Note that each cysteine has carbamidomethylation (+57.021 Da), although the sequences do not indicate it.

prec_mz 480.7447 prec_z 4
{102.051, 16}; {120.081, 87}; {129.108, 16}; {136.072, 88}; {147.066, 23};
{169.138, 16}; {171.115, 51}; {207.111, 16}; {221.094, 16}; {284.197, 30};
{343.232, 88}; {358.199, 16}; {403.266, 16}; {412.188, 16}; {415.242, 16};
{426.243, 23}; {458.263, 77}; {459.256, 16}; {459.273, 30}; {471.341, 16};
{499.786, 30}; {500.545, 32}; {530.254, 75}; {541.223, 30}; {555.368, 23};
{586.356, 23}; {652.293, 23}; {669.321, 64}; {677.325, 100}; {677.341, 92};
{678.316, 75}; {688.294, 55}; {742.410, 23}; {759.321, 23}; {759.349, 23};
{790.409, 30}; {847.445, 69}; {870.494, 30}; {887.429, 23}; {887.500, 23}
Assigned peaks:
m/z 120.081: immonium F
m/z 343.232: y3
m/z 412.188: internal NPEA
m/z 458.263: y4
m/z 459.273: y4 iso1
m/z 652.293: b6-NH3
m/z 669.321: b6
m/z 742.410: y7
m/z 887.429: b8
Hits:
  KNPEAEFAYGAGNIDPVK (90%)
Modified residues: none
Chemical formula: C86H130N22O28
Error: +3.7 ppm
Matched intensity: 28%
Backbone bonds with an ion: 5 of 17
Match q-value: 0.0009
Observed mass: 1918.950 Da

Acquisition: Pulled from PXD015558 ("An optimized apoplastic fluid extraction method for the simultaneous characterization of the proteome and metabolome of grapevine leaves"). Species sampled: Vitis vinifera. Sample conditions: material: leaf apoplastic fluid; extract: apoplastic proteins, methanol/ammonium acetate precipitated, in-gel trypsin digest. Proteins were cut into peptides with trypsin. The peptides were measured on TripleTOF 6600.